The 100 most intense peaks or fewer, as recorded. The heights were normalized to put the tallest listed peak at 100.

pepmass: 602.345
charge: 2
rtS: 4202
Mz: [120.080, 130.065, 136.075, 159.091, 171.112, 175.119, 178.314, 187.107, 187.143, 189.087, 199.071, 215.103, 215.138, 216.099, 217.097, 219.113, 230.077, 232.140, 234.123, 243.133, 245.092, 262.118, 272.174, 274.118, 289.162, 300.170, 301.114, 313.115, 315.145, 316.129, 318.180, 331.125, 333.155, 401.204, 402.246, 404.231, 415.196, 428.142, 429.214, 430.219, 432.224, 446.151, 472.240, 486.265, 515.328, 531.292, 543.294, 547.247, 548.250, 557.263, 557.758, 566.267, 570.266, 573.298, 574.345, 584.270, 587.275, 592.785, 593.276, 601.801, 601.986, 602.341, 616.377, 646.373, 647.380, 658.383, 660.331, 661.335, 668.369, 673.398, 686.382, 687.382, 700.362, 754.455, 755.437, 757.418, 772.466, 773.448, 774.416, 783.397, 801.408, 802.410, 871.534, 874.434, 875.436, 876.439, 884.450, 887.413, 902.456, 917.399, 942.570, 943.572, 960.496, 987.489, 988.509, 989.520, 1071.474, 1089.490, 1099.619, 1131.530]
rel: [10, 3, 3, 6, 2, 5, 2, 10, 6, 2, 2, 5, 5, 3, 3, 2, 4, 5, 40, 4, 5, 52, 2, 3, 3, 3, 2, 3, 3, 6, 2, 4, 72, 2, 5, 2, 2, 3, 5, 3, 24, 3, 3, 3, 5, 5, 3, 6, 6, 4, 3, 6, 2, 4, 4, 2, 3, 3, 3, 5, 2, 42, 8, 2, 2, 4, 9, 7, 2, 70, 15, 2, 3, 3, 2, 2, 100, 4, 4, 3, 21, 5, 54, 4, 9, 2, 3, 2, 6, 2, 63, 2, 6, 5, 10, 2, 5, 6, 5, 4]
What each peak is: 120.080 is immonium F, 171.112 is internal AV, 175.119 is y1, 187.143 is internal TI-CO, 215.138 is internal TI, 219.113 is internal FA, 234.123 is a2, 245.092 is b2-NH3, 262.118 is b2, 289.162 is y2, 315.145 is b3-H2O, 316.129 is b3-NH3, 318.180 is internal FAV, 333.155 is b3, 402.246 is y3, 404.231 is a4, 415.196 is b4-NH3, 432.224 is b4, 515.328 is y4, 531.292 is b5, 602.341 is precursor 2+, 616.377 is y5, 673.398 is y6, 754.455 is y7-H2O, 755.437 is y7-NH3, 772.466 is y7, 871.534 is y8, 942.570 is y9, 943.572 is y9 isotope
ID: NFAVVGTILNR (confidence 99%)
Molecular formula: C54H90N16O15
Calculated mass: 1202.6772 Da
Share of listed intensity explained: 66%
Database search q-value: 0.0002

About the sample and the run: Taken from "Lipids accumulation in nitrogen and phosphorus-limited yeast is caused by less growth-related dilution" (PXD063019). The study covers Yarrowia lipolytica and Rhodotorula toruloides. Conditions of this sample: strain: IFO0880; material: cells; method: label-free data-dependent acquisition, Orbitrap Fusion Lumos. The digesting enzyme was trypsin. Fragmentation mode: HCD.